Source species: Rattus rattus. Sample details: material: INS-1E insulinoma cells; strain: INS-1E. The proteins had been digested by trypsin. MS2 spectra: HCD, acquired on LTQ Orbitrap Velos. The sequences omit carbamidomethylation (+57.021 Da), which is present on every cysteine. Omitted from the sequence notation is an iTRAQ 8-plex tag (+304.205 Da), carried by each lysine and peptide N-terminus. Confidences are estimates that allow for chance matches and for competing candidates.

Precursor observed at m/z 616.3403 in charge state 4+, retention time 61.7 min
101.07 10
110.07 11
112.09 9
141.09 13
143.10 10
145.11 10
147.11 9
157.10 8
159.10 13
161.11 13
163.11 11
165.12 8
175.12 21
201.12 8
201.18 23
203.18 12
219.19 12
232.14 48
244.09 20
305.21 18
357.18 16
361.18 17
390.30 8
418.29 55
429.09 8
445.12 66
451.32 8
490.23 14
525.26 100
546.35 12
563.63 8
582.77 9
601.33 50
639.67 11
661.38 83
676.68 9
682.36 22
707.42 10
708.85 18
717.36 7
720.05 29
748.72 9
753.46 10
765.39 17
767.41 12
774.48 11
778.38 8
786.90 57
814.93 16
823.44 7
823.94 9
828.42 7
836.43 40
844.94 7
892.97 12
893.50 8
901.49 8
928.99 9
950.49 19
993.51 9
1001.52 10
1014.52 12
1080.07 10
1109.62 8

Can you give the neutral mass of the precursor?
The neutral mass is 2461.332 Da, from (m/z − 1.00728) × 4.

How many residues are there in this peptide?
19 residues long.

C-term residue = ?
R, arginine.

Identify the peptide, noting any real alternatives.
{"IQDIVGVLRDFGAQREEGR": "99%"}

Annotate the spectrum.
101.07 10 imm Q
110.07 11 unknown
112.09 9 imm R-NH3
141.09 13 unknown
143.10 10 unknown
145.11 10 unknown
147.11 9 unknown
157.10 8 int VG
159.10 13 unknown
161.11 13 unknown
163.11 11 unknown
165.12 8 unknown
175.12 21 y1
201.12 8 unknown
201.18 23 unknown
203.18 12 unknown
219.19 12 unknown
232.14 48 y2
244.09 20 int QD
305.21 18 intact tag
357.18 16 int QDI
361.18 17 y3
390.30 8 a1
418.29 55 b1
429.09 8 unknown
445.12 66 unknown
451.32 8 unknown
490.23 14 y4
525.26 100 y9 2+
546.35 12 b2
563.63 8 y15 3+
582.77 9 y10 2+
601.33 50 y16 3+
639.67 11 y17 3+
661.38 83 b3
676.68 9 unknown
682.36 22 y18 3+
707.42 10 b10 2+
708.85 18 y12-NH3 2+
717.36 7 y12 2+
720.05 29 unknown
748.72 9 unknown
753.46 10 unknown
765.39 17 unknown
767.41 12 unknown
774.48 11 unknown
778.38 8 unknown
786.90 57 y14-NH3 2+
814.93 16 unknown
823.44 7 unknown
823.94 9 unknown
828.42 7 unknown
836.43 40 y15-NH3 2+
844.94 7 y15 2+
892.97 12 y16-NH3 2+
893.50 8 unknown
901.49 8 y16 2+
928.99 9 unknown
950.49 19 y17-NH3 2+
993.51 9 unknown
1001.52 10 unknown
1014.52 12 y18-NH3 2+
1080.07 10 unknown
1109.62 8 unknown

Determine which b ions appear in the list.
b1, b2, b3 and b10.

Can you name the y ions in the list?
y1, y2, y3, y4, y9, y10, y12, y15, y16, y17 and y18.

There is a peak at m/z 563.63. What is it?
The ion y15 3+ gives the peak at m/z 563.63; it corresponds to the last 15 residues (VGVLRDFGAQREEGR), charge 3+.

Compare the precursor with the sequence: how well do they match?
The mass error is -0.9 ppm, as the calculated m/z is 616.3409.